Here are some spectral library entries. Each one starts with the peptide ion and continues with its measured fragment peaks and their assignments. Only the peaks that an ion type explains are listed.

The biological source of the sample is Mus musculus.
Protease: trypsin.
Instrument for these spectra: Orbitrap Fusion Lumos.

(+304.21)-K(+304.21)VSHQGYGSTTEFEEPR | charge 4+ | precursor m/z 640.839
101.072/30 <immonium Q>
102.056/8 <immonium E>
110.072/58 <immonium H>
120.081/19 <immonium F>
136.076/23 <immonium Y>
175.121/21 <y1>
255.146/29 <y2-17>
272.173/100 <y2>
369.264/15 <b1(2+)>
396.919/29 <b5(3+)>
401.217/10 <y3>
415.926/39 <b6(3+)>
418.799/22 <b2(2+)>
453.310/13 <b3-18(2+)>
462.315/65 <b3(2+)>
489.284/9 <b8(3+)>
521.842/10 <b4-18(2+)>
530.259/15 <y4>
530.844/75 <b4(2+)>
594.874/16 <b5(2+)>
623.383/20 <b6(2+)>
677.329/45 <y5>
806.370/32 <y6>
907.412/27 <y7>
1008.466/13 <y8>
1095.501/11 <y9>
1152.524/28 <y10>
1372.608/12 <y12>
Probability correct: 0.99

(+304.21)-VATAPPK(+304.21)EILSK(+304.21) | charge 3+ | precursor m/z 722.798
305.216/100 <cleaved tag>
404.284/36 <b1>
451.324/90 <y1>
475.324/21 <b2>
538.353/35 <y2>
576.372/45 <b3>
647.413/52 <b4>
651.439/21 <y3>
701.946/17 <b8(2+)>
760.495/40 <y8(2+)>
Probability correct: 0.99

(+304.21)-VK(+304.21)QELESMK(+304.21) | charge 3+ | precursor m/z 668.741
305.215/82 <cleaved tag>
376.292/21 <a1>
404.286/46 <b1>
451.324/100 <y1>
547.350/46 <b4(2+)>
711.931/27 <b7(2+)>
798.442/45 <y4>
800.963/18 <y8(2+)>
Probability correct: 0.99